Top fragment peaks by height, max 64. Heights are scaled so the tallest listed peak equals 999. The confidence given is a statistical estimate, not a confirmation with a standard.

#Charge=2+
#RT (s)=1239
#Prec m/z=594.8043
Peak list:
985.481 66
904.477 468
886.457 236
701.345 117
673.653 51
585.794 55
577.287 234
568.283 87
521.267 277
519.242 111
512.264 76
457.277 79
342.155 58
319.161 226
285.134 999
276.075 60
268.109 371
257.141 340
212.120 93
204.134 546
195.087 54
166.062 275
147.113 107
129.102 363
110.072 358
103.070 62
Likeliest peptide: FHGTVKAEN[Deamidated]GK
How sure: confident, 99%
PTMs: deamidation on N9; Elemental formula: C52H81N15O17; Monoisotopic mass: 1187.5935 Da; Error: +0.5 ppm; Bonds covered: 7 of 10; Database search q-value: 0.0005; Protein: Glyceraldehyde-3-phosphate dehydrogenase (GAPDH, P04406); Organism: Homo sapiens; Measured neutral mass: 1187.594 Da
Matched peaks: 110.07 [Imm-H], 129.10 [y1-18], 147.11 [y1], 195.09 [internal HG], 204.13 [y2], 257.14 [a2], 285.13 [b2], 319.16 [y3], 342.16 [b3], 512.26 [y10-18^2], 519.24 [y5], 521.27 [y10^2], 585.79 [precursor-18^2], 886.46 [y9-18], 904.48 [y9], 985.48 [b9]

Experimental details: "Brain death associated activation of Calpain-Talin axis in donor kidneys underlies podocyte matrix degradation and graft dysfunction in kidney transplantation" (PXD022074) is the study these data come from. Derived from Homo sapiens. Sample details: run type: fraction series; material: kidney cortex biopsy, pooled; fraction: gel slice 16. The enzyme used for digestion was trypsin. Mass spectrometer: Q Exactive HF.